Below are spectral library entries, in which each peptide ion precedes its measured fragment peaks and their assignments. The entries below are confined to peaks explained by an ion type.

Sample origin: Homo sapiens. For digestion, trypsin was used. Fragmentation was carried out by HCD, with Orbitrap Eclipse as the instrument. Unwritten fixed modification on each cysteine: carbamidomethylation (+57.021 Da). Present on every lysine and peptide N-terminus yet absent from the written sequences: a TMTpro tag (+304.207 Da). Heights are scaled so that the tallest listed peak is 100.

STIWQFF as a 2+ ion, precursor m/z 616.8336
mz 920.51 intens 14 <b5>; mz 792.45 intens 22 <b4>;
mz 764.46 intens 12 <a4>; mz 606.38 intens 100 <b3>;
mz 588.37 intens 9 <b3-H2O>; mz 578.38 intens 22 <a3>;
mz 493.29 intens 47 <b2>; mz 475.28 intens 11 <b2-H2O>;
mz 423.20 intens 4 <y3-H2O>; mz 392.24 intens 11 <b1>;
mz 315.14 intens 11 <internal WQ>; mz 313.15 intens 13 <y2>;
mz 166.09 intens 12 <y1>; mz 159.09 intens 54 <imm(W)>;
mz 120.08 intens 49 <imm(F)>
Confidence: 0.99

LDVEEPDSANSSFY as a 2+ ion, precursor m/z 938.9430
mz 1189.59 intens 5 <b8>; mz 1102.55 intens 11 <b7>;
mz 890.48 intens 100 <b5>; mz 862.48 intens 16 <a5>;
mz 761.44 intens 63 <b4>; mz 733.44 intens 8 <a4>;
mz 632.39 intens 33 <b3>; mz 533.32 intens 56 <b2>;
mz 485.20 intens 6 <y4-H2O>; mz 418.30 intens 24 <b1>;
mz 390.30 intens 10 <a1>; mz 371.15 intens 7 <internal PDSA>;
mz 329.15 intens 7 <y2>; mz 305.21 intens 16 <cleaved tag>;
mz 300.12 intens 12 <internal PDS>; mz 282.11 intens 19 <internal PDS-H2O>;
mz 259.09 intens 5 <internal EE>; mz 235.11 intens 5 <internal SF>;
mz 213.09 intens 22 <internal PD>; mz 207.11 intens 17 <internal SF-CO>;
mz 203.07 intens 5 <internal DS>; mz 202.08 intens 8 <internal NS>;
mz 185.09 intens 5 <internal PD-CO>; mz 182.08 intens 7 <y1>;
mz 120.08 intens 28 <imm(F)>
Confidence: 0.99

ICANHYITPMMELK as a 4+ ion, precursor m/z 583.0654
mz 1063.53 intens 6 <b6>; mz 900.47 intens 14 <b5>;
mz 824.49 intens 5 <y4>; mz 763.41 intens 41 <b4>;
mz 753.38 intens 6 <b10++>; mz 693.45 intens 12 <y3>;
mz 687.86 intens 12 <b9++>; mz 675.43 intens 6 <y3-H2O>;
mz 649.37 intens 5 <b3>; mz 639.33 intens 25 <b8++>;
mz 630.33 intens 64 <b8-H2O++>; mz 588.81 intens 29 <b7++>;
mz 564.40 intens 33 <y2>; mz 532.27 intens 72 <b6++>;
mz 523.76 intens 4 <b6-NH3++>; mz 451.32 intens 99 <y1>;
mz 450.74 intens 100 <b5++>; mz 442.22 intens 6 <b5-NH3++>;
mz 418.30 intens 19 <b1>; mz 390.30 intens 5 <a1>;
mz 305.21 intens 16 <cleaved tag>; mz 282.71 intens 4 <y2++>;
mz 261.09 intens 8 <internal ME>; mz 233.10 intens 4 <internal ME-CO>;
mz 229.10 intens 6 <internal PM>; mz 215.14 intens 4 <internal IT>;
mz 197.13 intens 7 <internal IT-H2O>; mz 136.08 intens 9 <imm(Y)>;
mz 110.07 intens 17 <imm(H)>
Confidence: 0.99

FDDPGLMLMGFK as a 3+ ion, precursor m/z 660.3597
mz 1080.53 intens 17 <b7>; mz 1052.54 intens 3 <a7>;
mz 949.49 intens 55 <b6>; mz 921.50 intens 11 <a6>;
mz 899.53 intens 4 <y5>; mz 836.41 intens 100 <b5>;
mz 818.40 intens 2 <b5-H2O>; mz 808.42 intens 2 <a5>;
mz 786.45 intens 18 <y4>; mz 779.39 intens 1 <b4>;
mz 682.34 intens 52 <b3>; mz 664.33 intens 2 <b3-H2O>;
mz 655.41 intens 46 <y3>; mz 598.39 intens 14 <y2>;
mz 567.31 intens 10 <b2>; mz 452.28 intens 4 <b1>;
mz 451.32 intens 37 <y1>; mz 424.29 intens 2 <a1>;
mz 305.21 intens 9 <cleaved tag>; mz 302.15 intens 2 <internal GLM>;
mz 268.17 intens 2 <internal PGL>; mz 245.13 intens 4 <internal LM>;
mz 217.14 intens 10 <internal LM-CO>; mz 189.07 intens 1 <internal MG>;
mz 155.08 intens 3 <internal PG>; mz 120.08 intens 6 <imm(F)>
Confidence: 0.99